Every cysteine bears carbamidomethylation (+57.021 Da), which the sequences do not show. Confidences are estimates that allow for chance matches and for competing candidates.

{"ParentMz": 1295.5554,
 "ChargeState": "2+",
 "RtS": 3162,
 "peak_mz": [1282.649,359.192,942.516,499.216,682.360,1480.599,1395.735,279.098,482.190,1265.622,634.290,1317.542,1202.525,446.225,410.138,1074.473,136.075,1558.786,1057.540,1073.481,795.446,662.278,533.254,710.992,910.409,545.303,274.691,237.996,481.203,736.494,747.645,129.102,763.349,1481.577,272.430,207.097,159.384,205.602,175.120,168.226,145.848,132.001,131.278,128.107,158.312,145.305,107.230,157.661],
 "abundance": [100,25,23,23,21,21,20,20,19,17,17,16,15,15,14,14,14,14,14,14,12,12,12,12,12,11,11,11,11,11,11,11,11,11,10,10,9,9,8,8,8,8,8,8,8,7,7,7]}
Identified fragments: 136.075 -> immonium Y; 175.120 -> y1; 279.098 -> b2; 410.138 -> b3; 545.303 -> y4; 682.360 -> y5; 795.446 -> y6; 942.516 -> y7; 1057.540 -> y8; 1265.622 -> y10-17; 1282.649 -> y10; 1395.735 -> y11; 1558.786 -> y12
Assignment: DYMMM(+15.99)DNDYLPQDFLHLEQR (low) or DYMM(+15.99)MDNDYLPQDFLHLEQR (very low)
Localization is not certain.
Neutral mass: 2589.096 Da

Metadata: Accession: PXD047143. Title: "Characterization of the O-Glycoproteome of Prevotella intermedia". Sampled organism(s): Prevotella intermedia ATCC 25611 = DSM 20706. Conditions of this sample: strain: ATCC 25611. The digest was prepared with trypsin. The mass spectrometer was Orbitrap Fusion Lumos.